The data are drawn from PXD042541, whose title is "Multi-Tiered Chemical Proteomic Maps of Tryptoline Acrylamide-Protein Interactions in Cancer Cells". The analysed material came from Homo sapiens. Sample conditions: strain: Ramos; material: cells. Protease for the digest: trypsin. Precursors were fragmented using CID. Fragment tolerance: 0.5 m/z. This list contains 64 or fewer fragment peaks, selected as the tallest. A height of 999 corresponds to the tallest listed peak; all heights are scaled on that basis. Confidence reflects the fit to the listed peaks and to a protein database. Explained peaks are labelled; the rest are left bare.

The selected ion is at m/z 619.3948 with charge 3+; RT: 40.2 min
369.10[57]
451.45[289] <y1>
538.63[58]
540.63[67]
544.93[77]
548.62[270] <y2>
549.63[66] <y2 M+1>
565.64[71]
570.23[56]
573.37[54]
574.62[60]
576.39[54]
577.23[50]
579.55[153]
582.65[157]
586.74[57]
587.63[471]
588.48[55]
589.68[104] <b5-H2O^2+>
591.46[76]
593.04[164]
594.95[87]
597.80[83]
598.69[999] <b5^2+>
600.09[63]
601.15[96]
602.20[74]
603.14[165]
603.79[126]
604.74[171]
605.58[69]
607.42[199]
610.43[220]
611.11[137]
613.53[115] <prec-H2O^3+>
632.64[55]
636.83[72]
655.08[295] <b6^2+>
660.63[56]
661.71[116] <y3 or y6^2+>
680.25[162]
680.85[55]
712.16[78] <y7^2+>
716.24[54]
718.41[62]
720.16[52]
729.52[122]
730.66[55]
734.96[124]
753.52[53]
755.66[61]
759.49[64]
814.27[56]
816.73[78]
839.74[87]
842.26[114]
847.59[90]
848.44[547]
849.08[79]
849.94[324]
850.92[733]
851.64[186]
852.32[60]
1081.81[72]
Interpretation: (tmtpro)-ETIK(tmtpro)DLPK(tmtpro)
Confidence in the match: 95%
Error: +1.4 ppm
Explained intensity: 26%
Backbone bonds with an ion: 4 of 7
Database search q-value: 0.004
Organism: Homo sapiens
Measured neutral mass: 1855.163 Da